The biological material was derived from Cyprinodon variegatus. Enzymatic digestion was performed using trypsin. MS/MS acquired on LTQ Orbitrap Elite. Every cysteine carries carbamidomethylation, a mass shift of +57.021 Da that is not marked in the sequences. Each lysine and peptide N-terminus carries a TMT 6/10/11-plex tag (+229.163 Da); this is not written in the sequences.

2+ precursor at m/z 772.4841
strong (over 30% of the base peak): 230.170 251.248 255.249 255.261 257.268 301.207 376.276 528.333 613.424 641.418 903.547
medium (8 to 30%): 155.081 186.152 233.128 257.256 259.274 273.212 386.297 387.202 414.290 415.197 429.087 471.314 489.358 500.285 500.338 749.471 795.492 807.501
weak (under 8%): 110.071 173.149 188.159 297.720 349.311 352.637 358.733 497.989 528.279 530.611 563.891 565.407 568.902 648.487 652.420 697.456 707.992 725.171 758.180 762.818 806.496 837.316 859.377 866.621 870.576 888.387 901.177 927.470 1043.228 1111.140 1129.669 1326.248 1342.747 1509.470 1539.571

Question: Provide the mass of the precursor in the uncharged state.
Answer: 1542.954 Da, found by subtracting 1.00728 from the m/z and multiplying the difference by 2.

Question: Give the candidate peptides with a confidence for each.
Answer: ALGGLPGPYIK (0.99)

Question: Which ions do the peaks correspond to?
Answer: 528.333 = b4; 230.170 = whole tag; 903.547 = y6; 301.207 = b1; 641.418 = b5; 376.276 = y1; 613.424 = a5; 795.492 = b7; 471.314 = b3; 273.212 = a1; 414.290 = b2; 749.471 = y4; 489.358 = y2; 386.297 = a2; 500.338 = a4; 415.197 = internal-PGPY; 528.279 = internal-PGPYI; 652.420 = y3; 806.496 = y5

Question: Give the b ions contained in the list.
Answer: b1, b2, b3, b4, b5 and b7.